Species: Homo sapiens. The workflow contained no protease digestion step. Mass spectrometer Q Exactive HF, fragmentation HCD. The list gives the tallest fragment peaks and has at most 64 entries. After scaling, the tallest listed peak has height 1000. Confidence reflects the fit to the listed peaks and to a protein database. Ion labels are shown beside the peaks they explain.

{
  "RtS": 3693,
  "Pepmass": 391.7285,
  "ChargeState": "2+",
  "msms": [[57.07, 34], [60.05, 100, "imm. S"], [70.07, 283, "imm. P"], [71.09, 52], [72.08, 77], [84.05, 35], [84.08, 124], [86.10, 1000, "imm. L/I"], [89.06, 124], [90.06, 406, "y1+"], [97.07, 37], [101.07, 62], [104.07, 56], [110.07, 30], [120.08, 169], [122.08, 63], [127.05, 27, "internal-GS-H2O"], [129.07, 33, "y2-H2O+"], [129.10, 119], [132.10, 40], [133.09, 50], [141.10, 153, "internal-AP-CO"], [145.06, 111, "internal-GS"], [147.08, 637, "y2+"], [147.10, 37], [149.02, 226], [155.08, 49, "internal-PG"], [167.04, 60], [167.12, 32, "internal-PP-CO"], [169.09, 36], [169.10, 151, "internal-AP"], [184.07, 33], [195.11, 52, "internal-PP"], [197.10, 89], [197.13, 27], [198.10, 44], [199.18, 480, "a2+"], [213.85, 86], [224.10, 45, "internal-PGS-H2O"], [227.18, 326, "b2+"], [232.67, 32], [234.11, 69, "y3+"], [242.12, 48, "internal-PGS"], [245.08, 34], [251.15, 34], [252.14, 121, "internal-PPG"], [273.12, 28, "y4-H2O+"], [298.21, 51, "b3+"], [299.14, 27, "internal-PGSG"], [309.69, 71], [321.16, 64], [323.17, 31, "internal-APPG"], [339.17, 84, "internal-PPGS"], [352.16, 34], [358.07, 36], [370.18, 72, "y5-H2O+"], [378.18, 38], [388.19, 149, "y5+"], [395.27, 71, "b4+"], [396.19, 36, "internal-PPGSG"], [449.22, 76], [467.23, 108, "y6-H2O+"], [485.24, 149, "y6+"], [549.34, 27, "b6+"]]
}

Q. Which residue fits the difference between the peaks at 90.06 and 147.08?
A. The spacing of 57.02 matches glycine (G), whose residue mass is 57.02.

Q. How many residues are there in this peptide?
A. Its length is 9 residues.

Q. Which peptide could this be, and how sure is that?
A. LLAPPGSGA (99%)

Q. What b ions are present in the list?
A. b2, b3, b4 and b6.

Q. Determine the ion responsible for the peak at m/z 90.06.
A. For m/z 90.06, the assignment is y1+: the last residue (A), charge 1+.

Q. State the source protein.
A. Arylsulfatase B (ARSB, P15848), residues 31 to 39.

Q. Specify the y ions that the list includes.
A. y1, y2, y3, y5 and y6.